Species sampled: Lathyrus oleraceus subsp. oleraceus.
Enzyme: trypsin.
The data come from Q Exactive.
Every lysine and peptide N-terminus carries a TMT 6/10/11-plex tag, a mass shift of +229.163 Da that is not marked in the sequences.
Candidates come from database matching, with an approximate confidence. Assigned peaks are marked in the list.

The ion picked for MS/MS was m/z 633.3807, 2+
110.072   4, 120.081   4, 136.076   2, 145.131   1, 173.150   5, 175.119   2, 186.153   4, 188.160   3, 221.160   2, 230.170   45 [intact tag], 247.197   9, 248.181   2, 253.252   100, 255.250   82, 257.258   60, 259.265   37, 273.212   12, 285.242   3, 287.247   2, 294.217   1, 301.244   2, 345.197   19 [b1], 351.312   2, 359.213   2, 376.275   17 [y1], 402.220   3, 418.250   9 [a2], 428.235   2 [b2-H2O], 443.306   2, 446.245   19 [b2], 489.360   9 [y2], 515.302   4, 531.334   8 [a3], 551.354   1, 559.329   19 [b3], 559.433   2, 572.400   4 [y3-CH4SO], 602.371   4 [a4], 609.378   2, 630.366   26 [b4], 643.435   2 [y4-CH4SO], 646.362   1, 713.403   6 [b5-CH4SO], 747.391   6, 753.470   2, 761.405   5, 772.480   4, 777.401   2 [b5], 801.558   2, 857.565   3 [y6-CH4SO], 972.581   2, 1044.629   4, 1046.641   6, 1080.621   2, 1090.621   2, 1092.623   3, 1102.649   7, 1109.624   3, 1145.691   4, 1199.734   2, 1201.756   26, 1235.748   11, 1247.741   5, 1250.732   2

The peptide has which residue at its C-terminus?
Lysine [K].

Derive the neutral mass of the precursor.
1264.747 Da, obtained as 2 × (m/z − 1.00728).

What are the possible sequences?
* DTLAM[+15.9949]IK | confident

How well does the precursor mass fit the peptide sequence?
The calculated m/z is 633.3806, so the error is +0.2 ppm.

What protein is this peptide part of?
NADPH-dependent aldehyde reductase 1 (KIW84_030484, A0A9D4XPH4, Pisum sativum), residues 84 to 90.

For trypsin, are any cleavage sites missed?
There are none.

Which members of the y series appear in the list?
y1 and y2.